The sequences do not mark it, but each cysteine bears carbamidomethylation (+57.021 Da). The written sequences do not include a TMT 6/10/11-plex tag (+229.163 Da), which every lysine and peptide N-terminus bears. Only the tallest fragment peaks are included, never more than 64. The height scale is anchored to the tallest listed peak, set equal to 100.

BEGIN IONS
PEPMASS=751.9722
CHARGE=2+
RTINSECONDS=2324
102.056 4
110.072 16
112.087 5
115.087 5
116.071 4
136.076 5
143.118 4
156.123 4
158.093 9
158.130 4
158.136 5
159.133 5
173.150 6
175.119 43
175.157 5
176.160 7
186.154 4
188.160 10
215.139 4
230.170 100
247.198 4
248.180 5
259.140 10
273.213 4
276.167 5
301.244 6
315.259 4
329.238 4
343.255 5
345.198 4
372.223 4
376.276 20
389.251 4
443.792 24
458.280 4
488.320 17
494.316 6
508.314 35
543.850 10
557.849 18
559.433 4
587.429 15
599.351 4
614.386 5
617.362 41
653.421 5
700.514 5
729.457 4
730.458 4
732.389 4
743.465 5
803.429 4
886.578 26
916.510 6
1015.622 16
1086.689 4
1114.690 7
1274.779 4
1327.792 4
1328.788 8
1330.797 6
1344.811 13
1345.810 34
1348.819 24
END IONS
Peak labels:
| m/z | ion |
|---|---|
| 175.119 | y1 +R |
| 276.167 | y2 +T |
| 389.251 | y3 +I |
| 488.320 | y4 +V |
| 617.362 | y5 +E |
| 732.389 | y6 +D |
| 803.429 | y7 +A |
| 916.510 | y8 +L |
| 587.429 | b1 +K |
| 700.514 | b2 +L |
| 886.578 | b4 +AD |
| 443.792 | b4^2+ |
| 1015.622 | b5 +E |
| 508.314 | b5^2+ |
| 1114.690 | b6 +V |
| 557.849 | b6^2+ |
| 614.386 | b7^2+ +I |
| 158.093 | y1-NH3 |
| 259.140 | y2-NH3 |
| 372.223 | y3-NH3 |
| 599.351 | y5-H2O |
| 559.433 | a1 |
| 1086.689 | a6 |
| 215.139 | internal IT |
| 102.056 | immonium E |
| 112.087 | immonium R-NH3 |
| 230.170 | tag ion |
Possible sequences:
* KLADEVITR - very high
Mods: only the fixed ones; Formula: C61[13C]8H121N15[15N]2O19; Mass error: +4.3 ppm; Matched intensity: 61%; Cleavages seen: 8 of 8; From protein: DDB1- and CUL4-associated factor 6 (Dcaf6, Q9DC22); Location: 816-824; Taxon: Mus musculus; Precursor neutral mass: 1501.930 Da; Stretches of unproven order: none

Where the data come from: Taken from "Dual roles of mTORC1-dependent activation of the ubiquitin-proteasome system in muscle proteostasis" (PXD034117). Material from Mus musculus was analysed. Experimental condition: material: skeletal muscle. Protease for the digest: trypsin. Instrument of acquisition: Q Exactive HF.